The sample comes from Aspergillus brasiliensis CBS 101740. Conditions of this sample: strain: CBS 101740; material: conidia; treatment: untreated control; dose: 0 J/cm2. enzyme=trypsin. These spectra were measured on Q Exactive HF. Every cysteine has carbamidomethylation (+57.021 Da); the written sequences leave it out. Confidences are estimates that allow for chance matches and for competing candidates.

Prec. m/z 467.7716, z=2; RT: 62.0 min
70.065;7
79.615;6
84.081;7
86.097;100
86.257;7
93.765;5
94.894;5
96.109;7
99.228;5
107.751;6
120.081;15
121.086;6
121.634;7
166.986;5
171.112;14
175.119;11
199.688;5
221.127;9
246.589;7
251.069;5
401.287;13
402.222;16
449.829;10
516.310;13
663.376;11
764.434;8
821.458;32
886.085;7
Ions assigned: 86.097 -> L/I immonium, 120.081 -> F immonium, 171.112 -> b2, 175.119 -> y1, 401.287 -> y3, 402.222 -> y7-H2O++, 516.310 -> y4, 663.376 -> y5, 764.434 -> y6, 821.458 -> y7
Top hit: IGTFDLLR
Reliability: 0.99
Modifications: none; Chemical formula: C43H71N11O12; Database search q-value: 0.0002; From protein: Selenoprotein O (ASPBRDRAFT_29919, A0A1L9UN87); Location: 270-277; Observed mass: 933.529 Da; Residues whose order the peaks leave open: none